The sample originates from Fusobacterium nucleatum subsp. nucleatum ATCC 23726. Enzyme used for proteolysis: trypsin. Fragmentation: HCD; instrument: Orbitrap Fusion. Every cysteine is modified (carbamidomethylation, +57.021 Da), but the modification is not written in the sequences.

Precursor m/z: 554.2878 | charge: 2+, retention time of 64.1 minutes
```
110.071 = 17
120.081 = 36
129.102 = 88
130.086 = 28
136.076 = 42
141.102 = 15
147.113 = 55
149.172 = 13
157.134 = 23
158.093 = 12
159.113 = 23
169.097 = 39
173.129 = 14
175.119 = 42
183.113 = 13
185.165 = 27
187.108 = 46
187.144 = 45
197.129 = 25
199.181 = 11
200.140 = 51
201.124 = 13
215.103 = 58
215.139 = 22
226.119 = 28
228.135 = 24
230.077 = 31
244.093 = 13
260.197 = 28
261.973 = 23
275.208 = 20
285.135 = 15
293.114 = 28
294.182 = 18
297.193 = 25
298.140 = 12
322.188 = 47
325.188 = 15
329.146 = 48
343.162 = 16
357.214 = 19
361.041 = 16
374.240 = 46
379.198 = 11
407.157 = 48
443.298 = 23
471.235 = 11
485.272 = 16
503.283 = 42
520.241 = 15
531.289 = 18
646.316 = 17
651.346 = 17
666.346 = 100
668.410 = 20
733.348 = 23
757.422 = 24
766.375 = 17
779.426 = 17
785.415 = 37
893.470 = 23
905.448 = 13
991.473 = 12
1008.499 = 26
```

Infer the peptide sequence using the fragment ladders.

The 2+ precursor at m/z 554.2878 corresponds to a neutral mass of 1106.561 Da.

In the y series, reading runs from the C-terminus and begins at water plus a proton (19.018):
y1 147.113: +128.095 = K
y2 260.197: +113.084 = L/I
y3 374.240: +114.043 = N
y4 503.283: +129.043 = E
y5 666.346: +163.063 = Y
y6 779.426: +113.080 = L/I
y7 893.470: +114.044 = N
y8 1008.499: +115.029 = D
Gap from the last y ion to MH+: 99.07 = V

Stepping through the b ions from the N-terminus, beginning from a proton (1.007):
b2 215.103: +214.096 = a gap that could be D + V
b3 329.146: +114.043 = N

Peptide match VDNIYENLK; calc. mass 1106.561 Da. The mass differences alone cannot distinguish L from I.

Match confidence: 0.99
Marked peaks: 129.102 -> y1-H2O; 130.086 -> y1-NH3; 136.076 -> imm(Y); 147.113 -> y1; 187.108 -> a2; 215.103 -> b2; 260.197 -> y2; 329.146 -> b3; 343.162 -> DNI internal; 357.214 -> y3-NH3; 374.240 -> y3; 407.157 -> YEN internal; 485.272 -> y4-H2O; 503.283 -> y4; 520.241 -> NIYE internal; 666.346 -> y5; 779.426 -> y6; 893.470 -> y7; 991.473 -> y8-NH3; 1008.499 -> y8